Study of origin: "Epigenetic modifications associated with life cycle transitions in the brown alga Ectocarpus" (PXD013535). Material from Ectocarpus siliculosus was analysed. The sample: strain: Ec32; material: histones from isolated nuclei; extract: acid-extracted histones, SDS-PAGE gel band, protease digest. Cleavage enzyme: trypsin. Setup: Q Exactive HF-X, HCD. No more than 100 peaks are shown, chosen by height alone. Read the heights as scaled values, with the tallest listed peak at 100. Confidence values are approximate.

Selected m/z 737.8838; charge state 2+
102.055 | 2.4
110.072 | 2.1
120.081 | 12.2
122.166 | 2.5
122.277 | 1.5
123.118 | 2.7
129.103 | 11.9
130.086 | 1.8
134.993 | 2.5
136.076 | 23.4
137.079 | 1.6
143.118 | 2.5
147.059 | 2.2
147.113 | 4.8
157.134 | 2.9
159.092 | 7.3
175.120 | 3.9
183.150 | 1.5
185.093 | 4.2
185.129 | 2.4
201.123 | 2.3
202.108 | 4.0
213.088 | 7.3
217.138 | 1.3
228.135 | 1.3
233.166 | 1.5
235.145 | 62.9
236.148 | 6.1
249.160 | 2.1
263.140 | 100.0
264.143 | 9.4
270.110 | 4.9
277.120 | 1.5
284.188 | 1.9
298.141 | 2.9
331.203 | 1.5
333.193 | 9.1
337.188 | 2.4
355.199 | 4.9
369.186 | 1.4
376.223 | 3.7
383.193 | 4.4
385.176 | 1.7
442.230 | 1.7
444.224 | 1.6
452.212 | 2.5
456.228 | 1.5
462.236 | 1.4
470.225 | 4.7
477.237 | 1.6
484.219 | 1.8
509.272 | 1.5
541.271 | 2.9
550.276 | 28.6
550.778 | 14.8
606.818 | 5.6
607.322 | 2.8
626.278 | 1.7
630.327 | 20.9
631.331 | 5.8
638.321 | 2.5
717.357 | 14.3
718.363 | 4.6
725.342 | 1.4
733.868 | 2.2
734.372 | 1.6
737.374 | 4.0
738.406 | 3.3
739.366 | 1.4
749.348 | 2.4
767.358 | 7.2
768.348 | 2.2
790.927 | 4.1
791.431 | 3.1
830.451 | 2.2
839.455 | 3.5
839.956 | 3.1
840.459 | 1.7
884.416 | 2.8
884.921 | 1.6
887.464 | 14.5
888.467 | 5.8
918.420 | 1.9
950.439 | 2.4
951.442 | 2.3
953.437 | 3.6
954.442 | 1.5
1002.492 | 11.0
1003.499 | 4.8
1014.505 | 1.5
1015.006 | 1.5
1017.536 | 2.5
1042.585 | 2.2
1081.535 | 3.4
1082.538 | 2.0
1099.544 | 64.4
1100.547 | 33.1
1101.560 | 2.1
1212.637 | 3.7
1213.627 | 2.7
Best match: VYIPDGLSPAEWK
Match confidence: 0.99
Runners-up: -
PTMs: none | Chemical formula: C70H103N15O20 | Precursor mass error: +1.8 ppm | Explained intensity: 79% | Backbone bonds with an ion: 10 of 12 | Species: Ectocarpus siliculosus | Observed mass: 1473.753 Da | Peptide ends: one end was not made by the enzyme
Peak annotations:
263.140,b2
1099.544,y10
235.145,a2
1100.547,y10 isotope
550.276,y10^2
136.076,imm. Y
630.327,y5
550.778,y10^2 isotope
887.464,y8
717.357,y6
129.103,y1-H2O
1002.492,y9
264.143,b2 isotope
333.193,y2
159.092,imm. W
213.088,int. PD
236.148,a2 isotope
631.331,y5 isotope
888.467,y8 isotope
606.818,y11^2
355.199,int. GLSP
270.110,int. PDG
147.113,y1
1003.499,y9 isotope
470.225,int. PDGLS
718.363,y6 isotope
383.193,int. IPDG
185.093,int. SP
376.223,b3
1212.637,y11
1081.535,y10-H2O
541.271,y10-H2O^2
298.141,int. PAE
607.322,y11^2 isotope
102.055,imm. E
201.123,int. LS
830.451,y7
1101.560,y10 2nd isotope
1082.538,y10-H2O isotope
484.219,int. PAEW
130.086,y1-NH3
444.224,y3-H2O
137.079,imm. Y isotope
462.236,y3